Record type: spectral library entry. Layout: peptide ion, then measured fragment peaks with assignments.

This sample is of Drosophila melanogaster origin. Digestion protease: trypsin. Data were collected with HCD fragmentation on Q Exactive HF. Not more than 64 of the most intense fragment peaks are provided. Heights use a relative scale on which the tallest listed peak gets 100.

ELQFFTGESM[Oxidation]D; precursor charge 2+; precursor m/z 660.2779
101.0717 50 imm Q
102.0557 16 a1
110.0721 31
120.0816 66 imm F
129.0670 11
129.1029 24
130.0872 13
136.0761 100
141.1027 13
147.1135 13
153.0664 16
154.0503 15
159.0923 18
169.0978 10
175.1200 24
183.1508 13
186.1240 45
187.1453 21
197.1295 46
207.1142 23
213.0881 19
215.1396 45 a2
217.0832 18 y2-CH4SO
219.1172 11
225.1243 28 b2-H2O
235.0761 42
235.1055 15
242.1514 22
243.1337 14 b2
244.0938 14
272.1714 10
281.0807 48 y2
286.1050 14
303.4789 63
304.1152 18 y3-CH4SO
331.1870 11
353.1822 100 b3-H2O
353.2257 11
368.1129 54 y3
371.1939 47 b3
385.2574 14
398.2213 17
489.2160 12
500.2549 12 b4-H2O
518.2635 17 b4
536.1716 15 y5-H2O
589.2462 10
591.2264 14 y6-CH4SO
653.2474 12
655.2286 27 y6
716.4280 11
743.4323 26
790.4672 12
802.4249 13
803.4146 12
824.4382 18
839.3217 15
853.4888 14
875.4599 16
889.3715 11
923.5226 11
972.5250 14
1008.5321 11
1038.0270 11
Match confidence: near certain, 99%